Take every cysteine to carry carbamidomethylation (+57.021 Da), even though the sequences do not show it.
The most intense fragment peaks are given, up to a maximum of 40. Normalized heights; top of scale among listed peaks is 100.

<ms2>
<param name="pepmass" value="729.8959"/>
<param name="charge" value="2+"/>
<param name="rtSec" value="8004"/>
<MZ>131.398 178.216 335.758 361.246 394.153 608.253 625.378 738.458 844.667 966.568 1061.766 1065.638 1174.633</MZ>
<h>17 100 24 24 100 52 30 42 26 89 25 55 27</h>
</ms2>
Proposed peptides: unknown
Neutral mass: 1457.777 Da

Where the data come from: The sample was obtained from Homo sapiens. Experimental condition: material: retinal pigment epithelium, organelle-enriched fraction; clinical group: no AMD (Minnesota Grading System stage 1). The protease used was trypsin. Instrument = Orbitrap Fusion Lumos.